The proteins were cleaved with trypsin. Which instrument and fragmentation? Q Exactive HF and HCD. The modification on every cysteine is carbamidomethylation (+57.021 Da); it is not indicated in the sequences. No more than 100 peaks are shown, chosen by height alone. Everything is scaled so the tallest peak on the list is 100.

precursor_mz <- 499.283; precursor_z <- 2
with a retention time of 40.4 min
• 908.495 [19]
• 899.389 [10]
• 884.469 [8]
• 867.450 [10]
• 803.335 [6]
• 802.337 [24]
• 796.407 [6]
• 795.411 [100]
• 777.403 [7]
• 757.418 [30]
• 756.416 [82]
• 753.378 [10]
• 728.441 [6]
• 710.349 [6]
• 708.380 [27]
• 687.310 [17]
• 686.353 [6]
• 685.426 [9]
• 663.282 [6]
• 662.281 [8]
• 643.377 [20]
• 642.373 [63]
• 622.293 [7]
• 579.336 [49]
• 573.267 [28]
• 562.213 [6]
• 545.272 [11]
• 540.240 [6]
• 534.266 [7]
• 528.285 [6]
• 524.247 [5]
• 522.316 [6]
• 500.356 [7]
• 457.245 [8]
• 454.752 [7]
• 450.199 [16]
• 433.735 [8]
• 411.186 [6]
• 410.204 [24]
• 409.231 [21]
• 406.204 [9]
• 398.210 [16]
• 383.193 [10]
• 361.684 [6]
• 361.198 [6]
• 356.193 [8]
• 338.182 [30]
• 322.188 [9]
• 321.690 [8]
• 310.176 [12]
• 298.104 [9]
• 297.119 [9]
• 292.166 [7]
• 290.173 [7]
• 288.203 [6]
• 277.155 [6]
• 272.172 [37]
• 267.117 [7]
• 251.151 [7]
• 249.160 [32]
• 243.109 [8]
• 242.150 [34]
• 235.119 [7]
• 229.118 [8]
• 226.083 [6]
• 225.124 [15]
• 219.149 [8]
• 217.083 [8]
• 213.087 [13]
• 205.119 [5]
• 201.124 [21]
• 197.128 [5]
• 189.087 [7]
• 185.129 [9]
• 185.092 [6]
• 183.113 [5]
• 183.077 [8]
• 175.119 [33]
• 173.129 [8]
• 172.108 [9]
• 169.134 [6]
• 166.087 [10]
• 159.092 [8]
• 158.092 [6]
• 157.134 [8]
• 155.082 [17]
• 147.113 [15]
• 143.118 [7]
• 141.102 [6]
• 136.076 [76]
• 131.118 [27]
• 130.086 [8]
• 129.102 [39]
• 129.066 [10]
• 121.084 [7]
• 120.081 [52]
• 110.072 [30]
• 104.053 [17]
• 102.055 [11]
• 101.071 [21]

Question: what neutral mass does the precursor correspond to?
Using (m/z − 1.00728) × 2, the mass is 996.551 Da.

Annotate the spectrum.
y1 +R 175.119, y2 +W 361.198, y5 +PAL 642.373, y5 2+ 321.690, y6 +N 756.416, y7 +Q 884.469, b2 +IQ 242.150, b3 +N 356.193, y1-NH3 158.092, y7-NH3 867.450, b2-NH3 225.124, b3-H2O 338.182, Imm-Q 101.071, Imm-W 159.092, y5 13C 643.377, y6 13C 757.418

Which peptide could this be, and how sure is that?
IQNPALWR
Confidence: 99%
Not ruled out: none found
Probably mixed in: QADLYISEGLHPR/3 at m/z 500.26, with y2 272.172, y3 409.231, y4 522.316, y5 579.336, y6 708.380, y7 795.411, y8 908.495